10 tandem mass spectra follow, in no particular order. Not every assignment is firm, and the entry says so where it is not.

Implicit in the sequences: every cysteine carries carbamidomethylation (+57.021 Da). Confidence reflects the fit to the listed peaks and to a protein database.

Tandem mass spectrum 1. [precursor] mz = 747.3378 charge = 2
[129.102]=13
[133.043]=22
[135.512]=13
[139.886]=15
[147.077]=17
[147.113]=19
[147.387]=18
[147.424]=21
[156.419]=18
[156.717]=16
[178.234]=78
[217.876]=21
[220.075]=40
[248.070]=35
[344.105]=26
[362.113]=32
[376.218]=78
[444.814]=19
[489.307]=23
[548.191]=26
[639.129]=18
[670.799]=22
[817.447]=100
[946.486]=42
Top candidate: CSNWEAQELTQK (confident, 99%)
Modified residues: only the fixed ones
Matched intensity: 62%
Measured neutral mass: 1492.661 Da
Ions assigned: 129.102 [y1-H2O+] | 133.043 [a1+] | 147.113 [y1+] | 220.075 [a2+] | 248.070 [b2+] | 344.105 [b3-H2O+] | 362.113 [b3+] | 376.218 [y3+] | 489.307 [y4+] | 548.191 [b4+] | 817.447 [y7+] | 946.486 [y8+]

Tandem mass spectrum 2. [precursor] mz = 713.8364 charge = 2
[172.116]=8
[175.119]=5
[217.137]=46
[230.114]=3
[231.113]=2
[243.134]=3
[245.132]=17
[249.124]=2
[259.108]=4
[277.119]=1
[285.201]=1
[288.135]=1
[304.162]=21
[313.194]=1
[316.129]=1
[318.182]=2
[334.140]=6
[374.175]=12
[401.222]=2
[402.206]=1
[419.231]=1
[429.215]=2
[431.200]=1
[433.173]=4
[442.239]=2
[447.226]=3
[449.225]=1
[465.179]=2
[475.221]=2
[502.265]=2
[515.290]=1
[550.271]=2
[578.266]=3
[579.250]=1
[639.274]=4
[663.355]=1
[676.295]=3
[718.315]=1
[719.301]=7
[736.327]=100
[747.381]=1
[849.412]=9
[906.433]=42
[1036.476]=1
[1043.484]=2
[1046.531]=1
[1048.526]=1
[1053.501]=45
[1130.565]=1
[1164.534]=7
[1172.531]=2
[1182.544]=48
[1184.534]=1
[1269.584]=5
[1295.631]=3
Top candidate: MIEFGLPGYDER (confident, 99%)
Modified residues: none
Matched intensity: 88%
Measured neutral mass: 1425.658 Da
Ions assigned: 175.119 [y1+] | 217.137 [a2+] | 243.134 [internal IE] | 245.132 [b2+] | 249.124 [internal EF-CO] | 259.108 [internal EF-H2O] | 277.119 [internal EF] | 304.162 [y2+] | 316.129 [internal EFG-H2O] | 318.182 [internal FGL] | 334.140 [internal EFG] | 374.175 [b3+] | 433.173 [internal PGYD] | 447.226 [internal IEFG] | 550.271 [a5+] | 578.266 [b5+] | 639.274 [y5+] | 718.315 [y6-H2O+] | 719.301 [y6-NH3+] | 736.327 [y6+] | 849.412 [y7+] | 906.433 [y8+] | 1036.476 [y9-NH3+] | 1053.501 [y9+] | 1164.534 [y10-H2O+] | 1182.544 [y10+] | 1295.631 [y11+]

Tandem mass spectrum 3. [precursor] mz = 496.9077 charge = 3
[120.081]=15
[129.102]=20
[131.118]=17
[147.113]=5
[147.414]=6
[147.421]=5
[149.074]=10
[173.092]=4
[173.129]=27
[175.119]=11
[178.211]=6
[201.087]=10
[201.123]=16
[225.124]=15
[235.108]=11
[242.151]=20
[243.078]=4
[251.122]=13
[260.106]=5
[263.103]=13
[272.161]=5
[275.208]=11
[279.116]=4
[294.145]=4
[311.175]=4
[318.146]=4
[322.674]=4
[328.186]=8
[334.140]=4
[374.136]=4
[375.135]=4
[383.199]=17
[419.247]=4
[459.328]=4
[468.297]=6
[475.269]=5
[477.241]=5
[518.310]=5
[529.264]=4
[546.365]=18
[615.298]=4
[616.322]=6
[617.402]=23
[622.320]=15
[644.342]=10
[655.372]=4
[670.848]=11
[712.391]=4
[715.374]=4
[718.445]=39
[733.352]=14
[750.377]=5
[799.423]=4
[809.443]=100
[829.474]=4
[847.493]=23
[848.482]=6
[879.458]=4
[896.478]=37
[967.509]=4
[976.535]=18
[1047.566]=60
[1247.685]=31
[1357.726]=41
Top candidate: MQDFASPGHVIMR (confident, 99%)
Modified residues: none
Matched intensity: 26%
Measured neutral mass: 1487.701 Da
Ions assigned: 120.081 [imm. F] | 175.119 [y1+] | 243.078 [b2-NH3+] | 260.106 [b2+] | 328.186 [y5++] | 334.140 [internal DFA] | 375.135 [b3+] | 419.247 [y3+] | 518.310 [y4+] | 615.298 [y11++] | 655.372 [y5+] | 712.391 [y6+] | 809.443 [y7+] | 879.458 [y8-NH3+] | 896.478 [y8+] | 967.509 [y9+]

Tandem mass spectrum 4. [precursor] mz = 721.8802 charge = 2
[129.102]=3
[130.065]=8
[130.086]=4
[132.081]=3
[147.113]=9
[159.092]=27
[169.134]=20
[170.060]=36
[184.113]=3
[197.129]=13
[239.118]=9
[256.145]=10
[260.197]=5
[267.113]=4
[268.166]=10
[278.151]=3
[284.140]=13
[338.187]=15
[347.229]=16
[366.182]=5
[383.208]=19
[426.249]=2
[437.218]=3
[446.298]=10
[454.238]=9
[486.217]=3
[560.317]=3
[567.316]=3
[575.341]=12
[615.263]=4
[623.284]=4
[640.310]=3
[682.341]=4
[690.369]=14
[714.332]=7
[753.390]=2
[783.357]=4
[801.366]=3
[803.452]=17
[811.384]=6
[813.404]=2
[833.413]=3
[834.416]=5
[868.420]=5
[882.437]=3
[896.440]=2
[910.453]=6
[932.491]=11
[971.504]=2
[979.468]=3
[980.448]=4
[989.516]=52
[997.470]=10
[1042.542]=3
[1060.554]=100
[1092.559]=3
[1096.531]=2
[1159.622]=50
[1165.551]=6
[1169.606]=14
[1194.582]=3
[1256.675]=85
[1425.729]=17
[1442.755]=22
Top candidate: WPVAGEIDEVSIK (confident, 99%)
Modified residues: none
Matched intensity: 73%
Measured neutral mass: 1441.746 Da
Ions assigned: 129.102 [y1-H2O+] | 130.086 [y1-NH3+] | 147.113 [y1+] | 159.092 [imm. W] | 169.134 [internal PV-CO] | 197.129 [internal PV] | 256.145 [a2+] | 260.197 [y2+] | 268.166 [internal PVA] | 284.140 [b2+] | 347.229 [y3+] | 383.208 [b3+] | 446.298 [y4+] | 567.316 [internal PVAGEI] | 575.341 [y5+] | 640.310 [b6+] | 690.369 [y6+] | 753.390 [b7+] | 803.452 [y7+] | 868.420 [b8+] | 932.491 [y8+] | 971.504 [y9-H2O+] | 989.516 [y9+] | 997.470 [b9+] | 1042.542 [y10-H2O+] | 1060.554 [y10+] | 1096.531 [b10+] | 1159.622 [y11+] | 1165.551 [b11-H2O+] | 1256.675 [y12+] | 1442.755 [precursor+]

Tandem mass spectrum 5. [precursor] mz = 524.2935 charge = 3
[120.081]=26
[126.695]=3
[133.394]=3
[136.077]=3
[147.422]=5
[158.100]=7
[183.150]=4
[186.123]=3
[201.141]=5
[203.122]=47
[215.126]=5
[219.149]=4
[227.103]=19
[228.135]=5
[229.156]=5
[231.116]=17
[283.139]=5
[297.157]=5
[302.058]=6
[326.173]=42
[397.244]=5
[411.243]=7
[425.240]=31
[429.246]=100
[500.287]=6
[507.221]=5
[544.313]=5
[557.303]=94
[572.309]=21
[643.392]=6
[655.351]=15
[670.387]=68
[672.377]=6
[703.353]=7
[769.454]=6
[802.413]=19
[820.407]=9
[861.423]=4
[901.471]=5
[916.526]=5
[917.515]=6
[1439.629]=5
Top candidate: MVPEVVFVLGAPGAGK (fairly confident, 90%)
Modified residues: none
Matched intensity: 82%
Measured neutral mass: 1569.859 Da
Ions assigned: 120.081 [imm. F] | 186.123 [y2-H2O+] | 203.122 [a2+] | 215.126 [y5++] | 227.103 [internal PE] | 231.116 [b2+] | 283.139 [internal GAPG] | 297.157 [internal APGA] | 326.173 [internal VPE] | 425.240 [internal VPEV] | 429.246 [y5+] | 500.287 [y6+] | 557.303 [y7+] | 572.309 [internal PEVVF] | 655.351 [b6+] | 670.387 [y8+] | 769.454 [y9+] | 802.413 [b7+] | 901.471 [b8+] | 916.526 [y10+]

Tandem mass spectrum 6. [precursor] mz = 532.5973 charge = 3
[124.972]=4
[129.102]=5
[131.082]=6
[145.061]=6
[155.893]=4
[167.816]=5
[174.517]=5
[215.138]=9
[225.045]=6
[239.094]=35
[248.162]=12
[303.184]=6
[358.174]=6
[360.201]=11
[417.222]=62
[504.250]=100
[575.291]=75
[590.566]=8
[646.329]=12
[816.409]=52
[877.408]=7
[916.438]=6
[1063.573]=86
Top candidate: ITQQFTSGSAASGGAGR (fairly confident, 90%)
Modified residues: none
Matched intensity: 55%
Measured neutral mass: 1594.770 Da
Ions assigned: 145.061 [internal SG] | 215.138 [b2+] | 358.174 [y9-H2O++] | 360.201 [y4+] | 417.222 [y5+] | 504.250 [y6+] | 575.291 [y7+] | 646.329 [y8+] | 877.408 [y11+]

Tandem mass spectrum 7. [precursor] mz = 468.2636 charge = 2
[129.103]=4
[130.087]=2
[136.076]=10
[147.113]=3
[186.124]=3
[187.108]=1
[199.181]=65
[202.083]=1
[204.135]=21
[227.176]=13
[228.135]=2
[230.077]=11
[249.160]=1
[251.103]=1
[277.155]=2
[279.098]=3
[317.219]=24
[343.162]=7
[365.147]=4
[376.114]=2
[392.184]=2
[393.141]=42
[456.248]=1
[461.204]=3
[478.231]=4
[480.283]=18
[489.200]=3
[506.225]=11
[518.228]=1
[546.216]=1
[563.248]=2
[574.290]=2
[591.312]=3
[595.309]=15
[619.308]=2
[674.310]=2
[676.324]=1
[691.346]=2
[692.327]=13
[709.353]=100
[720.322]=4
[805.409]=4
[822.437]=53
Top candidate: LLNDYLGK (confident, 99%)
Modified residues: none
Matched intensity: 94%
Measured neutral mass: 934.513 Da
Ions assigned: 129.103 [y1-H2O+] | 130.087 [y1-NH3+] | 136.076 [imm. Y] | 147.113 [y1+] | 186.124 [y2-H2O+] | 187.108 [y2-NH3+] | 199.181 [a2+] | 202.083 [internal ND-CO] | 204.135 [y2+] | 227.176 [b2+] | 228.135 [internal LN] | 230.077 [internal ND] | 249.160 [internal YL-CO] | 251.103 [internal DY-CO] | 277.155 [internal YL] | 279.098 [internal DY] | 317.219 [y3+] | 343.162 [internal LND] | 392.184 [internal DYL] | 393.141 [internal NDY] | 456.248 [b4+] | 480.283 [y4+] | 506.225 [internal LNDY] | 591.312 [a5+] | 595.309 [y5+] | 619.308 [b5+] | 691.346 [y6-H2O+] | 692.327 [y6-NH3+] | 709.353 [y6+] | 805.409 [y7-NH3+] | 822.437 [y7+]

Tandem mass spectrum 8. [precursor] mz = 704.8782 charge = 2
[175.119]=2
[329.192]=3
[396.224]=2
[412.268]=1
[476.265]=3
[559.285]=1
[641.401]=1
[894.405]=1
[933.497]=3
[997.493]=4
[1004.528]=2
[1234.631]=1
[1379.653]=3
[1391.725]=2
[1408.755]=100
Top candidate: VVGRPTAHDAVMR (fairly confident, 90%)
Modified residues: none
Matched intensity: 89%
Measured neutral mass: 1407.742 Da
Ions assigned: 175.119 [y1+] | 412.268 [b4+] | 476.265 [y4+] | 933.497 [b9+] | 997.493 [y9+] | 1004.528 [b10+] | 1234.631 [b12+] | 1408.755 [precursor+]

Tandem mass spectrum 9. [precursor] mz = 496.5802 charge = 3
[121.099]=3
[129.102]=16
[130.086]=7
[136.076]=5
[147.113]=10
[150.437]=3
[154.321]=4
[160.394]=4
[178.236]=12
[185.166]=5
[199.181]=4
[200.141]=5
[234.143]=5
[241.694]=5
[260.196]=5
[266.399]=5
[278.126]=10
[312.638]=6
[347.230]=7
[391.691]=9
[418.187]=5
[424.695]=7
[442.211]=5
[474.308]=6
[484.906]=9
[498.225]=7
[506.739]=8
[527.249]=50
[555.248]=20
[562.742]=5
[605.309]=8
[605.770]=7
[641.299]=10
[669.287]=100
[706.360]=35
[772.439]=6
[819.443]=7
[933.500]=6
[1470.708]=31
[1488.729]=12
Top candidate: RTCHNLTEESLK (confident, 99%)
Modified residues: only the fixed ones
Matched intensity: 69%
Measured neutral mass: 1486.719 Da
Ions assigned: 129.102 [y1-H2O+] | 130.086 [y1-NH3+] | 147.113 [y1+] | 260.196 [y2+] | 278.126 [b4++] | 347.230 [y3+] | 391.691 [b6++] | 418.187 [b3+] | 442.211 [b7++] | 498.225 [b8-NH3++] | 506.739 [b8++] | 527.249 [a4+] | 555.248 [b4+] | 562.742 [b9-NH3++] | 605.309 [y5+] | 605.770 [b10-H2O++] | 669.287 [b5+] | 706.360 [y6+] | 819.443 [y7+] | 933.500 [y8+]

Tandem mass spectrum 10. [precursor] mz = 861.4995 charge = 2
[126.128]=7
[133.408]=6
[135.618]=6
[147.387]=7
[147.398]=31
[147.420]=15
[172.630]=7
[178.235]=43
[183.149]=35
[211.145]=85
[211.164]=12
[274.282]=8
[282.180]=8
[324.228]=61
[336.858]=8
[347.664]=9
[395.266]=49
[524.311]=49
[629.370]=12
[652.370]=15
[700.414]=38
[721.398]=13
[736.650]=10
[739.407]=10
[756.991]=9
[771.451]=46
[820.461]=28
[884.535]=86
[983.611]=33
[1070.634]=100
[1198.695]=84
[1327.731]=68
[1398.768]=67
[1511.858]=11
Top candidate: LPLADKAQQLIDAVAR (tentative, 55%); else LLPADKAQQLIDAVAR (doubtful, 5%)
Two adjacent residues could be the other way round.
Measured neutral mass: 1720.984 Da
Ions assigned (best match): 183.149 [a2+] | 211.145 [b2+] | 282.180 [internal PLA] | 324.228 [b3+] | 395.266 [b4+] | 820.461 [b8-NH3+] | 1327.731 [y12+] | 1398.768 [y13+] | 1511.858 [y14+]

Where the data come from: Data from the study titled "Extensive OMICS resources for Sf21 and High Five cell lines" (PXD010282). The study covers Spodoptera frugiperda and Trichoplusia ni. Cleavage enzyme: trypsin. Peaks come from MaxQuant's processed lists, in which most multiply charged fragments are given as 1+.